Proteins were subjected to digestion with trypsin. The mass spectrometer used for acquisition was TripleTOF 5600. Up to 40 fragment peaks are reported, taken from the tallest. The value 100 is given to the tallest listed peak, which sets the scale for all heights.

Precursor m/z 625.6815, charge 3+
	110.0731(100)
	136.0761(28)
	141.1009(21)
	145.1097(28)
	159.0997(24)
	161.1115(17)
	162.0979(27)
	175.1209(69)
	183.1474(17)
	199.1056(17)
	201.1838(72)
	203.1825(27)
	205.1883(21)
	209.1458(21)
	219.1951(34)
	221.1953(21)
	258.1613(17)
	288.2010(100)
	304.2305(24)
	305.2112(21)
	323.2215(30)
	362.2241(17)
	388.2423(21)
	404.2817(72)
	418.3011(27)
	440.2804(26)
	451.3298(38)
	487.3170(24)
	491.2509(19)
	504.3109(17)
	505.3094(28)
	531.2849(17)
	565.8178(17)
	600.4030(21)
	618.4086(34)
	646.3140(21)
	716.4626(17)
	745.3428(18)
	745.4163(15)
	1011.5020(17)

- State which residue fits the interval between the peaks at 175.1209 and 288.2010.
  The distance between the peaks is 113.0801, which fits the residue mass of leucine or isoleucine (L/I), 113.0841.

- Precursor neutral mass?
  1874.023 Da, where the mass equals 3 times (m/z − 1.00728).

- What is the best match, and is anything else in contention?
  [iTRAQ8plex]-VTLVFEHVDQDLR (99%)

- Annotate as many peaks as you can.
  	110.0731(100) imm. H
	136.0761(28) ?
	141.1009(21) ?
	145.1097(28) ?
	159.0997(24) ?
	161.1115(17) ?
	162.0979(27) ?
	175.1209(69) y1
	183.1474(17) ?
	199.1056(17) ?
	201.1838(72) ?
	203.1825(27) ?
	205.1883(21) ?
	209.1458(21) ?
	219.1951(34) ?
	221.1953(21) ?
	258.1613(17) ?
	288.2010(100) y2
	304.2305(24) ?
	305.2112(21) tag ion
	323.2215(30) ?
	362.2241(17) ?
	388.2423(21) ?
	404.2817(72) b1
	418.3011(27) ?
	440.2804(26) ?
	451.3298(38) ?
	487.3170(24) b2-H2O
	491.2509(19) ?
	504.3109(17) ?
	505.3094(28) ?
	531.2849(17) y4
	565.8178(17) ?
	600.4030(21) b3-H2O
	618.4086(34) b3
	646.3140(21) y5
	716.4626(17) ?
	745.3428(18) ?
	745.4163(15) ?
	1011.5020(17) y8

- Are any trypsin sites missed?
  No, none.

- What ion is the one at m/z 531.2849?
  The m/z 531.2849 peak is y4, meaning the last 4 residues (QDLR), charge 1+.